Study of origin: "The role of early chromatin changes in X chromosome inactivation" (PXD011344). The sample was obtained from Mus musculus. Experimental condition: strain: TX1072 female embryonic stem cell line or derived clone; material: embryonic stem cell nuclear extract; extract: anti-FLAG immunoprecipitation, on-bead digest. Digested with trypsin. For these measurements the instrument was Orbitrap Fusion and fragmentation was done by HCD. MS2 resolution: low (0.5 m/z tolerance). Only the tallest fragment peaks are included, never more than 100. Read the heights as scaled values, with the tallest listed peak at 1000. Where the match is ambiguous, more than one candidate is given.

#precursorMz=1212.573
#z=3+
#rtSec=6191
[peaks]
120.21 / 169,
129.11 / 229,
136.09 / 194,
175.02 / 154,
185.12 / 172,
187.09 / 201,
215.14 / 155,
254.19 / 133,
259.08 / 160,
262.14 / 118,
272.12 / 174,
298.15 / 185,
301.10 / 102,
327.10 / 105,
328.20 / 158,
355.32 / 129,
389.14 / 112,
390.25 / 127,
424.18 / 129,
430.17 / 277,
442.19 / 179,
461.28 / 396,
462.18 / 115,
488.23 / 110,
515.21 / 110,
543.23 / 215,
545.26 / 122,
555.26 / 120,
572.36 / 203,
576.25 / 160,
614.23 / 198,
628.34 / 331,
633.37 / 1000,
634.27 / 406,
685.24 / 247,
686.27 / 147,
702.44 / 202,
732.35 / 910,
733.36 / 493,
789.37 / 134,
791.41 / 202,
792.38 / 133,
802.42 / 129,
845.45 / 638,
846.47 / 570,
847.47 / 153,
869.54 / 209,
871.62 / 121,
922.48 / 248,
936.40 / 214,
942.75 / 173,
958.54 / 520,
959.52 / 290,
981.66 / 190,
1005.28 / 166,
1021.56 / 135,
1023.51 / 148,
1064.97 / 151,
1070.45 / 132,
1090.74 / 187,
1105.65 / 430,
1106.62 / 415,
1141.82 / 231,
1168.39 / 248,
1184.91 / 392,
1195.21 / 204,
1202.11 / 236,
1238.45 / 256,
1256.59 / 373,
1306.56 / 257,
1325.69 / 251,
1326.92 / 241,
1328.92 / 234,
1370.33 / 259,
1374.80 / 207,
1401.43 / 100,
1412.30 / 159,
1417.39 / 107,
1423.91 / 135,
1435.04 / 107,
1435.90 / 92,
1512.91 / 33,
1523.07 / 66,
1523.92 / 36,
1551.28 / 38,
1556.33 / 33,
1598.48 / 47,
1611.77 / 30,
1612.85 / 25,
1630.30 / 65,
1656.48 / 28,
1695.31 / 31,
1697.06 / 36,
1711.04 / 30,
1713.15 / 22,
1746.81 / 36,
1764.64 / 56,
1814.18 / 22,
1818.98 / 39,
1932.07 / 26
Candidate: STTSTIESFAAQEKQMEVCEVCGAFLIVGDAQSR - 0.90
PTMs: none | Monoisotopic mass: 3634.6953 Da | Matched intensity: 39% | Protein match: Luc7-like protein 3 (Luc7l3, Q5SUF2) | Protein positions: 174-207 | Protein's organism: Mus musculus | Measured neutral mass: 3634.697 Da
Peak annotations: {"120.21": "F immonium", "175.02": "y1", "262.14": "y2", "272.12": "b3-H2O", "390.25": "y3", "461.28": "y4", "462.18": "y4 iso1", "576.25": "y5", "633.37": "y6", "634.27": "y6 iso1", "702.44": "b7-H2O", "732.35": "y7", "733.36": "y7 iso1", "789.37": "b8-H2O", "845.45": "y8", "936.40": "b9-H2O", "958.54": "y9", "959.52": "y9 iso1", "1105.65": "y10", "1202.11": "b22++", "1306.56": "y24++", "1325.69": "a13", "1523.07": "y28++", "1630.30": "y30++"}